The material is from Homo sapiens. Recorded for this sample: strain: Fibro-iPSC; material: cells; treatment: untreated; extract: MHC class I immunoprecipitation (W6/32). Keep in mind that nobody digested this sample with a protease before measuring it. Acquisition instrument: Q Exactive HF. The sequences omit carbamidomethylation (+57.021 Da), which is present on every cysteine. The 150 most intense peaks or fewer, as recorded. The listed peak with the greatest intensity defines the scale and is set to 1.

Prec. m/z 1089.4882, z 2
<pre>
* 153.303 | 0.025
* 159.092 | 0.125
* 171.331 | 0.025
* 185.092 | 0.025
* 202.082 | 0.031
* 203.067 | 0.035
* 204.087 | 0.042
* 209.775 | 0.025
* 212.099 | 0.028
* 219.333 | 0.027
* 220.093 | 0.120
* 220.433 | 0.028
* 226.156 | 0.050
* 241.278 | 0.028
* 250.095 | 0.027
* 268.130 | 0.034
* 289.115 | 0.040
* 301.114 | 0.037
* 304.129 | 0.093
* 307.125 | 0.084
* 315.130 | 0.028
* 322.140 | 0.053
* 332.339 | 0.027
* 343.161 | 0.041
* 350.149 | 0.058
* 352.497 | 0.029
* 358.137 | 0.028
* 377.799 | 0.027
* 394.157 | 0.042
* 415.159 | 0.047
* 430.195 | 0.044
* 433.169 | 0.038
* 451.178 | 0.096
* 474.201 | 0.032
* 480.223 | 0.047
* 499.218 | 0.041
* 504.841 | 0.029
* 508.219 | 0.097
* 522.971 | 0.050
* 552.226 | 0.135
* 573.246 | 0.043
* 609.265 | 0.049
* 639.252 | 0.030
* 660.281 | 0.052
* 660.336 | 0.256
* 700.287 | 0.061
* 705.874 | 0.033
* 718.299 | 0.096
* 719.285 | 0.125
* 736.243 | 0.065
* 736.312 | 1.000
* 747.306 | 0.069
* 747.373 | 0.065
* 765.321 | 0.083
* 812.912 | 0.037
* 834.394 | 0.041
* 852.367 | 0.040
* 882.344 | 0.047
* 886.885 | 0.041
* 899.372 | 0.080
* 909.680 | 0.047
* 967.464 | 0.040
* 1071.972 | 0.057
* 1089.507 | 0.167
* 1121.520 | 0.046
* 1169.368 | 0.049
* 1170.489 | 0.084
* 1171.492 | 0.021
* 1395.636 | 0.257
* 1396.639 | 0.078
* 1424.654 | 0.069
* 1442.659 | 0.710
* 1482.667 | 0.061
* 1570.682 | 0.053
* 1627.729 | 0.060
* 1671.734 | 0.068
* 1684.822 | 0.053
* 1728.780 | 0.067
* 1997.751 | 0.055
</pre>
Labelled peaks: 220.09 [y2 +SN], 307.13 [y3 +S], 394.16 [y4 +S], 451.18 [y5 +G], 552.23 [y6 +T], 639.25 [y7 +S], 736.31 [y8 +P], 899.37 [y9 +Y], 1170.49 [y12 +PSS], 1395.64 [y14 +PK], 1482.67 [y15 +S], 322.14 [b3 +ASY], 508.22 [b4 +W], 609.27 [b5 +T], 1442.66 [b13], 202.08 [y2-H2O], 203.07 [y2-NH3], 289.12 [y3-H2O], 433.17 [y5-H2O], 718.30 [y8-H2O], 719.29 [y8-NH3], 882.34 [y9-NH3], 304.13 [b3-H2O], 765.32 [b7-H2O], 1424.65 [b13-H2O], 480.22 [a4], 185.09 [internal-SP], 226.16 [internal-PK], 343.16 [internal-PSTG], 350.15 [internal-YW], 430.20 [internal-PSTGS], 660.34 [internal-PKPSSY], 159.09 [Imm-W], 1171.49 [y12+i], 1396.64 [y14+i]
Top hit: ASYWTSSPKPSSYPSTGSSSN
Match confidence: near certain
Formula: C94H136N24O36
Theoretical neutral mass: 2176.9549 Da
Bond coverage: 14 of 20
Protein match: 3'-5' RNA nuclease TATDN2 (TATDN2, Q93075)